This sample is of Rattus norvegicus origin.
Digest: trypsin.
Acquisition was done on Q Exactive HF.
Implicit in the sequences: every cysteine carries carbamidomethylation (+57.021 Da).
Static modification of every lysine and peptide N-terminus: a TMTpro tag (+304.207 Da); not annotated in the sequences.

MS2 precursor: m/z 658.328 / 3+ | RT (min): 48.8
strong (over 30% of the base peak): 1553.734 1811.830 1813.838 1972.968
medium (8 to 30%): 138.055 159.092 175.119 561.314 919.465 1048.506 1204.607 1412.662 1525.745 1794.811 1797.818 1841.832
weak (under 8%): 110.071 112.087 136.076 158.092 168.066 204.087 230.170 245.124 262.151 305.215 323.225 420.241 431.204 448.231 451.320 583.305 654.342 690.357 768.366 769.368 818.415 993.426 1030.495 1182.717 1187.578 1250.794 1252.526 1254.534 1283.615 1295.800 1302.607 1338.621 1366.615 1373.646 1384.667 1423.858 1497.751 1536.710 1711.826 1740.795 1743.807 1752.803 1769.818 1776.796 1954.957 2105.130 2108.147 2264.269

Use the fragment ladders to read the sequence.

For precursor m/z 658.328 and charge 3+: neutral mass 1971.962 Da.

y ladder, read from the C-terminal end, beginning with water plus a proton (19.018):
y1 175.119: +156.101 = R
y2 262.151: +87.032 = S
y3 448.231: +186.080 = W
y4 561.314: +113.083 = L/I
y5 690.357: +129.043 = E
y6 818.415: +128.058 = Q
y7 919.465: +101.050 = T
y8 1048.506: +129.041 = E
y9 1204.607: +156.101 = R
y ion 1553.734: +349.127 = maybe W + Y; order not shown
From the end of the y ladder to the whole peptide (MH+): 419.24 = D with the terminal +304.21

The b ladder begins at 1.007 (a proton) and is read from the N-terminus:
b1 420.241: +419.234 = D with the terminal +304.21
b2 583.305: +163.064 = Y
b3 654.342: +71.037 = A
b4 769.368: +115.026 = D
b ion 1283.615: +514.247 = unidentified residues
b ion 1412.662: +129.047 = E
b ion 1525.745: +113.083 = L/I
b ion 1711.826: +186.081 = W
Final b -> MH+ less water: 243.13 = maybe R + S; order not shown

Assigned peptide DYADRETQELWSR, theoretical mass 1971.961 Da. The steps do not tell L from I, so the letters chosen there are not shown by the ladders.

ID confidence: 0.99
Peak identities: 112.09 [immonium R-NH3] | 136.08 [immonium Y] | 158.09 [y1-NH3] | 159.09 [immonium W] | 175.12 [y1] | 245.12 [y2-NH3] | 262.15 [y2] | 305.22 [tag ion] | 420.24 [b1] | 431.20 [y3-NH3] | 448.23 [y3] | 561.31 [y4] | 583.31 [b2] | 654.34 [b3] | 690.36 [y5] | 768.37 [y12-H2O^2+] | 769.37 [b4] | 818.42 [y6] | 919.47 [y7] | 1030.50 [y8-H2O] | 1048.51 [y8] | 1187.58 [y9-NH3] | 1204.61 [y9] | 1283.62 [b8] | 1302.61 [y10-NH3] | 1373.65 [y11-NH3] | 1384.67 [a9] | 1412.66 [b9] | 1497.75 [a10] | 1525.75 [b10] | 1536.71 [y12-NH3] | 1553.73 [y12] | 1711.83 [b11] | 1972.97 [precursor]